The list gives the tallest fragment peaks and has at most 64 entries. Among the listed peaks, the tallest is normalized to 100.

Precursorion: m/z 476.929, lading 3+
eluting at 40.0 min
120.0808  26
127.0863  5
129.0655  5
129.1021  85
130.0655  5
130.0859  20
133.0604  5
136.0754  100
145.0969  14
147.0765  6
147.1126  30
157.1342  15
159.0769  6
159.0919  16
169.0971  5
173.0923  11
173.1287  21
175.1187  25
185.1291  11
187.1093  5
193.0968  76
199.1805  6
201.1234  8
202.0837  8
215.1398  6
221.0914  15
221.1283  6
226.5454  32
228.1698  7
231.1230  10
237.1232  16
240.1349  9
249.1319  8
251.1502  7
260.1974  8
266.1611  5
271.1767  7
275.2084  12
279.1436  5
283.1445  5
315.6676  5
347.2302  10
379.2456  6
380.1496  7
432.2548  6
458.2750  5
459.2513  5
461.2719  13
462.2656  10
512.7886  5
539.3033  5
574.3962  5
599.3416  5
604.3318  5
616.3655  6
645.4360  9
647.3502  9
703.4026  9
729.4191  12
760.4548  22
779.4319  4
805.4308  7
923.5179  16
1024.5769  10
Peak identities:
- 147.1126: y1 +K
- 275.2084: y2 +K
- 574.3962: y5 +TVV
- 645.4360: y6 +A
- 760.4548: y7 +D
- 923.5179: y8 +Y
- 462.2656: y8^2
- 1024.5769: y9 +T
- 512.7886: y9^2
- 221.0914: b2 +GY
- 129.1021: y1-H2O
- 130.0859: y1-NH3
- 539.3033: y10-H2O^2
- 193.0968: a2
- 136.0754: imm(Y)
Possible identities:
* GYIATYDATVVKK	0.99
Modifications: none
Calculated mass: 1427.7660 Da
From protein: Glutamyl-tRNA(Gln) amidotransferase subunit A (gatA, H9UEJ7)
Likely interfering peptide: KHLLEGTWNSLK (3+), giving y2 260.1974, b2 266.1611, y3 347.2302, b3 379.2456, y4 461.2719, y5 647.3502

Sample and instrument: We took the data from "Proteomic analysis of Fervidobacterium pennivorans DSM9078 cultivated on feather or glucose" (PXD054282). The sample comes from Fervidobacterium pennivorans DSM 9078. Proteins were digested with trypsin. Data acquired on Orbitrap Exploris 480.